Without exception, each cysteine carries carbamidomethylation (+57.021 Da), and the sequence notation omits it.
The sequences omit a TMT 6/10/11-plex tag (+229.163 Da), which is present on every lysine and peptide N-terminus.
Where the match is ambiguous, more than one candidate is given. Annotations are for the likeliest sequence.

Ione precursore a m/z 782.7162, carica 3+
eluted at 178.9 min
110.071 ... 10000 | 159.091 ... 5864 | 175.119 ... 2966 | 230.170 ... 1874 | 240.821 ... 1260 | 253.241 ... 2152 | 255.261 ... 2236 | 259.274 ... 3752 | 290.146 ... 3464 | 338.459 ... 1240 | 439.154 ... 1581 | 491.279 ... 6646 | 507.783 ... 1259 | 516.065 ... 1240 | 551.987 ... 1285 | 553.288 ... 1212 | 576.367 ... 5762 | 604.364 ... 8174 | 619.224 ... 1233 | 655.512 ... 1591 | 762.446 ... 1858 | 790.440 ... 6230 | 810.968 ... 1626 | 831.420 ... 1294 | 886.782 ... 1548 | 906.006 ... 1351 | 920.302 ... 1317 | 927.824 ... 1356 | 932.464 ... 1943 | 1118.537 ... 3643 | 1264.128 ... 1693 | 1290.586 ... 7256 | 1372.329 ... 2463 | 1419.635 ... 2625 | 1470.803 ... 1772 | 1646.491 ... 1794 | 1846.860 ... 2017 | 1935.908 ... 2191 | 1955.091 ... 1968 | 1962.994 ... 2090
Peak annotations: y1 at 175.119, y2 at 290.146, y7 at 831.420, y8 at 932.464, y9 at 1118.537, y11 at 1290.586, y12 at 1419.635, b2 at 491.279, b3 at 604.364, b4 at 790.440, a3 at 576.367, a4 at 762.446, int HEGD at 439.154, imm. H at 110.071, imm. W at 159.091, tag ion at 230.170
Proposed sequence: FNIWHEGDWTEVVVDDR (near certain, 99%)
Modifications: only the fixed ones; Formula: C104[13C]4H153N26[15N]O32; Monoisotopic mass: 2345.1279 Da; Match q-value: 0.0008; Protein: Calpain, invertebrate (MGAL_10B085742, A0A8B6BV54); Measured neutral mass: 2345.127 Da; Residues whose order the peaks leave open: F1-N2, G7-D8, E11-D15

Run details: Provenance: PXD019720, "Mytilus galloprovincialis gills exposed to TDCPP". Biological source: Mytilus galloprovincialis. Experimental condition: run type: fraction series; material: gills; mixed conditions: control, solvent control (acetone) and TDCPP 10 µg/L at 7 and 28 days; extract: high pH reversed-phase peptide fraction; fraction: fraction 4. The sample was digested using trypsin. MS used: LTQ Orbitrap Elite.